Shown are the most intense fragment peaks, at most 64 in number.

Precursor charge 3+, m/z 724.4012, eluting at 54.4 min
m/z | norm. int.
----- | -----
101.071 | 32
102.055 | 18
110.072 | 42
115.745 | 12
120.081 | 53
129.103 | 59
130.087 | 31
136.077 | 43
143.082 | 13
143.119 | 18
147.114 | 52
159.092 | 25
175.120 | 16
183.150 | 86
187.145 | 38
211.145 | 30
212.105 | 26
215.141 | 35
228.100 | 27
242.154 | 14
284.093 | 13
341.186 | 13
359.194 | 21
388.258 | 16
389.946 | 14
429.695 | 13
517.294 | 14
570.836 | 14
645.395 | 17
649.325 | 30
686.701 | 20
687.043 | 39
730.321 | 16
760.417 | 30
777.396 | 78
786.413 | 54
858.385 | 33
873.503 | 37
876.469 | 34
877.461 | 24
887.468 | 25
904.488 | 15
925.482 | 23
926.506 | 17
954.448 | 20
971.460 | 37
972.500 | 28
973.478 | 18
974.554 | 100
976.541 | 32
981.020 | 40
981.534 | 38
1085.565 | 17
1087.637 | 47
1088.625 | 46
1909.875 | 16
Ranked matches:
* LPPNYGSNQLITIDKELQK | 99%
PTMs: none
Molecular formula: C97H159N25O31
Calculated monoisotopic mass: 2170.1634 Da
Precursor error: +8.5 ppm
Source protein: Phosphatidate cytidylyltransferase, mitochondrial (TAM41, P53230)
Protein positions: 93-111
Species: Saccharomyces cerevisiae
Precursor neutral mass: 2170.182 Da
Ions assigned:
m/z 101.071: imm Q
m/z 102.055: imm E
m/z 129.103: y1-H2O+
m/z 130.087: y1-NH3+
m/z 136.077: imm Y
m/z 147.114: y1+
m/z 183.150: a2+
m/z 211.145: b2+
m/z 388.258: y3+
m/z 517.294: y4+
m/z 645.395: y5+
m/z 686.701: y18+++
m/z 760.417: y6+
m/z 873.503: y7+
m/z 954.448: b9-NH3+
m/z 971.460: b9+
m/z 972.500: y17-NH3++
m/z 974.554: y8+
m/z 981.020: y17++
m/z 1087.637: y9+

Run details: The sample was obtained from Saccharomyces cerevisiae. The sample: material: mitochondria; genotype: fmp40 deletion; method: Orbitrap Exploris 480, DDA positive mode. Digestion of the proteins employed trypsin. Fragmentation | HCD.